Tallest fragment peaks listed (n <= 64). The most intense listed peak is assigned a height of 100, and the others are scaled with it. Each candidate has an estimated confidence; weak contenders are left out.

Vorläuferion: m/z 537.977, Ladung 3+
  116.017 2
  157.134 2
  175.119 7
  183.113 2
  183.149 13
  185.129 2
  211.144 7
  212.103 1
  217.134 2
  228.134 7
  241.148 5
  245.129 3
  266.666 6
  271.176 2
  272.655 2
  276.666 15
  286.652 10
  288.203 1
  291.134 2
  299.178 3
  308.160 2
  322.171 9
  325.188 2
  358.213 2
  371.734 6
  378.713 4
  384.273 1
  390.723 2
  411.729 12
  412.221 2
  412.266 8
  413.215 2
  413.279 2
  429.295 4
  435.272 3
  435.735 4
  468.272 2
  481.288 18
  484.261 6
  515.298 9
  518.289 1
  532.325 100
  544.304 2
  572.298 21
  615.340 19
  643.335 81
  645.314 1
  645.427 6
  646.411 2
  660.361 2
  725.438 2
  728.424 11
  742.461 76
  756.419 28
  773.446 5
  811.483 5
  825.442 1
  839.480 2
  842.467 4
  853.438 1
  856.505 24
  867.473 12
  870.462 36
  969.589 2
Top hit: RAALC[Carbamidomethyl]ALNPLPFLR
ID confidence: very high, 99%
Runners-up: none
Mods: carbamidomethylation on C5; Monoisotopic mass: 1610.9079 Da; Matched intensity: 82%; Bonds covered: 10 of 13; Measured neutral mass: 1610.909 Da; Order not shown by the fragments: R1-L4
Fragment matches:
  116.017 2 = n/a
  157.134 2 = internal-AL-CO
  175.119 7 = y1
  183.113 2 = n/a
  183.149 13 = internal-PL-CO
  185.129 2 = internal-AL
  211.144 7 = internal-PL
  212.103 1 = internal-NP
  217.134 2 = internal-PF-CO
  228.134 7 = internal-LN
  241.148 5 = n/a
  245.129 3 = internal-PF
  266.666 6 = y4 2+
  271.176 2 = y2-NH3
  272.655 2 = n/a
  276.666 15 = n/a
  286.652 10 = b5 2+
  288.203 1 = y2
  291.134 2 = n/a
  299.178 3 = n/a
  308.160 2 = n/a
  322.171 9 = b6 2+
  325.188 2 = internal-LNP
  358.213 2 = internal-LPF
  371.734 6 = y6 2+
  378.713 4 = b7 2+
  384.273 1 = a4
  390.723 2 = n/a
  411.729 12 = n/a
  412.221 2 = n/a
  412.266 8 = b4
  413.215 2 = n/a
  413.279 2 = n/a
  429.295 4 = n/a
  435.272 3 = y3
  435.735 4 = b8 2+
  468.272 2 = n/a
  481.288 18 = n/a
  484.261 6 = b9 2+
  515.298 9 = y4-NH3
  518.289 1 = n/a
  532.325 100 = y4
  544.304 2 = a5
  572.298 21 = b5
  615.340 19 = a6
  643.335 81 = b6
  645.314 1 = n/a
  645.427 6 = n/a
  646.411 2 = n/a
  660.361 2 = n/a
  725.438 2 = y6-NH3
  728.424 11 = a7
  742.461 76 = y6
  756.419 28 = b7
  773.446 5 = n/a
  811.483 5 = n/a
  825.442 1 = n/a
  839.480 2 = y7-NH3
  842.467 4 = a8
  853.438 1 = b8-NH3
  856.505 24 = y7
  867.473 12 = n/a
  870.462 36 = b8
  969.589 2 = y8

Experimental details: Recorded for this sample: run type: standard. Fragmentation by HCD. No biological sample was used; the peptides were synthesised.